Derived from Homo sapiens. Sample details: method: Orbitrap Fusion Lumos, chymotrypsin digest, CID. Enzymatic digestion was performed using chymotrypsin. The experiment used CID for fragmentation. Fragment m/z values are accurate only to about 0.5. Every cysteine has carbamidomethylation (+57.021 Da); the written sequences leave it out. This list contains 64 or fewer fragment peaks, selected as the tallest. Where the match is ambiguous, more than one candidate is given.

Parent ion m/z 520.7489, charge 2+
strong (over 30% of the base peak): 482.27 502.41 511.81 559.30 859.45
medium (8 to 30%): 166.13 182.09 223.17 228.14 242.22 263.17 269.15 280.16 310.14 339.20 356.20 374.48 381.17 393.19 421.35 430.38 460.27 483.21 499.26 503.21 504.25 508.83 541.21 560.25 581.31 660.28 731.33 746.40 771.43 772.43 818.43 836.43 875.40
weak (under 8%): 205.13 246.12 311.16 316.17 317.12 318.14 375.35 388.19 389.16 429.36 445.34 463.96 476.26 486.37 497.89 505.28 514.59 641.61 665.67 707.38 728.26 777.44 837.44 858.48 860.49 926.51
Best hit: VTDGSVTASGF
Match probability: 99%
Elemental formula: C44H69N11O18; Mass error: +1.0 ppm; Backbone bonds with an ion: 7 of 10; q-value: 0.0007; Precursor neutral mass: 1039.483 Da
Peak annotations:
y5+: 482.27
prec-H2O++: 511.81
b6+: 559.30
b8+: 731.33
b7+: 660.28
y4+: 381.17
b6-H2O+: 541.21
b10+: 875.40
y3+: 310.14
y5+ 13C: 483.21
b9+: 818.43
y2+: 223.17
b6+ 13C: 560.25
y1+: 166.13
b5+: 460.27
y6+: 581.31
y8-H2O+: 707.38
b3+: 316.17
y2-H2O+: 205.13